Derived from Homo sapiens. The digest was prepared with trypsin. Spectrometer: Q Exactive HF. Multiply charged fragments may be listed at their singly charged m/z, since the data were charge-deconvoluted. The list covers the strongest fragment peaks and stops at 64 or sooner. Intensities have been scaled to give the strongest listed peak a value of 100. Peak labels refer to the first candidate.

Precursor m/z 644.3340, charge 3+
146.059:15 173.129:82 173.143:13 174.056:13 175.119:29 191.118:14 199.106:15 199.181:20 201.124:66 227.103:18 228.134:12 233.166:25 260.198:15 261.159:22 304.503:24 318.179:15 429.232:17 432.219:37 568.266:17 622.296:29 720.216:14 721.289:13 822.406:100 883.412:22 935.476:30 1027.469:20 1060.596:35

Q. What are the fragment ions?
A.
a2: 173.129
int. PE-CO: 199.106
b2: 201.124
int. PE: 227.103
int. NL: 228.134
y3: 318.179
b4: 429.232
y4: 432.219
y5: 622.296
y7: 822.406
b8: 883.412
y8: 935.476

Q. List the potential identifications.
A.
- VTIDPENNLISIW(+3.99)NNGK: 90%

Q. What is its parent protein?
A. DNA topoisomerase 2-alpha (TOP2A, P11388), residues 107 to 123.

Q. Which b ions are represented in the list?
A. b2, b4 and b8.